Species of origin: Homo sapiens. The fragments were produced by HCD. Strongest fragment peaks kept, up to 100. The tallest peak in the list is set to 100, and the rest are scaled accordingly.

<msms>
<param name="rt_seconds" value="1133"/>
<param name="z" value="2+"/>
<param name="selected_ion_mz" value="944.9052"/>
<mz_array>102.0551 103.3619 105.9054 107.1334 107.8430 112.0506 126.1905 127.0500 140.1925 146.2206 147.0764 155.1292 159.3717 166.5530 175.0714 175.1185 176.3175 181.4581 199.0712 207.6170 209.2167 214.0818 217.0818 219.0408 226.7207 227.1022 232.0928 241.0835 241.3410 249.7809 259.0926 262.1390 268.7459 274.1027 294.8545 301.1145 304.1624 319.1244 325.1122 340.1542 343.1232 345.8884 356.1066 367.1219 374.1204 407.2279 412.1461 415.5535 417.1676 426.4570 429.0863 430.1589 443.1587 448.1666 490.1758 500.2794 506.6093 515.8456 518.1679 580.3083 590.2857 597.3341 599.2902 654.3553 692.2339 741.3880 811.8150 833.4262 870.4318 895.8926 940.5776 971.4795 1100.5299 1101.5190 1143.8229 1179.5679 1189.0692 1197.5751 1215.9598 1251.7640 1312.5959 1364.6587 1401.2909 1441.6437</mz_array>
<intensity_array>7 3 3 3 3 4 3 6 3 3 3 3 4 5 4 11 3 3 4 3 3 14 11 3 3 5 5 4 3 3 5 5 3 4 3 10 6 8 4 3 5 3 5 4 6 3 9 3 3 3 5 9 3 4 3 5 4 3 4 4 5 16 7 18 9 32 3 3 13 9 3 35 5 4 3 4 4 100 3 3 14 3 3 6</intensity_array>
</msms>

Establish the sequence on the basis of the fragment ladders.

For precursor m/z 944.9052 and charge 2+: neutral mass 1887.796 Da.

y-ion ladder, read starting at the C-terminus, from H2O plus a proton (19.018):
y1 175.1185: +156.1007 = R
y2 304.1624: +129.0439 = E
y4 500.2794: +196.1170 = a gap (could be P + V, in either order)
y5 597.3341: +97.0547 = P
y6 654.3553: +57.0212 = G
y7 741.3880: +87.0327 = S
y8 870.4318: +129.0438 = E
y9 971.4795: +101.0477 = T
y10 1100.5299: +129.0504 = E
y11 1197.5751: +97.0452 = P
y12 1312.5959: +115.0208 = D
y13 1441.6437: +129.0478 = E
The gap from the last y ion to the whole peptide (MH+) is 447.16, which corresponds to a stretch that the mass alone does not identify

b series, read from the N-terminus, starting from a proton (1.007):
b2 175.0714: +174.0641 = maybe S + S
b3 232.0928: +57.0214 = G
b4 319.1244: +87.0316 = S
b5 448.1666: +129.0422 = E
b7 692.2339: +244.0673 = a gap (could be D + E, in either order)

Together the steps give {174.0641}GSEEDPETESGP{196.1170}ER, with each open stretch written as its mass.

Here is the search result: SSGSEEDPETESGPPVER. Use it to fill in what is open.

- SS: calculated 174.064, observed 174.0641
- PV: calculated 196.121, observed 196.1170
Its calculated mass is 1887.797 Da, and the precursor gives 1887.796.

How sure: confident, 99%
Interpreted peaks: 175.12: y1; 304.16: y2; 500.28: y4; 597.33: y5; 654.36: y6; 741.39: y7; 870.43: y8; 971.48: y9; 1100.53: y10; 1197.58: y11; 599.29: y11^2; 1312.60: y12; 1441.64: y13; 175.07: b2; 232.09: b3; 319.12: b4; 448.17: b5; 692.23: b7; 580.31: y5-NH3; 1179.57: y11-H2O; 590.29: y11-H2O^2; 214.08: b3-H2O; 301.11: b4-H2O; 430.16: b5-H2O; 147.08: a2; 199.07: int(SE-H2O); 217.08: int(SE); 227.10: int(PE); 241.08: int(EE-H2O); 259.09: int(EE); 274.10: int(GSE); 356.11: int(EED-H2O); 374.12: int(EED); 102.06: imm E